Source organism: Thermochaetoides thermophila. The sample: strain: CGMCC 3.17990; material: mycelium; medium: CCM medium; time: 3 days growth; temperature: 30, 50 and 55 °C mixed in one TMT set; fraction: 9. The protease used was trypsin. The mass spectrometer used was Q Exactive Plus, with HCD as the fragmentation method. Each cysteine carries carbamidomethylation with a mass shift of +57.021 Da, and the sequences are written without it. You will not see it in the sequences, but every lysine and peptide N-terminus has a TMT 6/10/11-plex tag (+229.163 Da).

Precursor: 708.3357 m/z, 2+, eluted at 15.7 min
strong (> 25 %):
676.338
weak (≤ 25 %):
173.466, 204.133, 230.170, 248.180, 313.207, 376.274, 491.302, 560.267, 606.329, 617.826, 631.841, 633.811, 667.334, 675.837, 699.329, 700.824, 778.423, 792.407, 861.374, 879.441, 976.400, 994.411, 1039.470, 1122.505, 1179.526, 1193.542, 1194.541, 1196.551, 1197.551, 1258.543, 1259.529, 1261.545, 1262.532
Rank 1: M[+15.9949]CSWDDK
Confidence: 90%
Mods: oxidation on M1
Formula: C54[13C]8H96N12[15N]2O19S2
Theoretical neutral mass: 1414.6627 Da
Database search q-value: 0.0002
Source protein: Dolichyl-phosphate-mannose--protein mannosyltransferase (CTHT_0008630, G0S039)
Protein positions: 583-589
Observed mass: 1414.657 Da
Order taken from the database: none
Assignments:
m/z 230.170: cleaved tag
m/z 376.274: y1
m/z 491.302: y2
m/z 560.267: b3-CH4SO
m/z 606.329: y3
m/z 676.338: prec-CH4SO++
m/z 699.329: prec-H2O++
m/z 792.407: y4
m/z 861.374: b5-CH4SO
m/z 879.441: y5
m/z 976.400: b6-CH4SO
m/z 1039.470: y6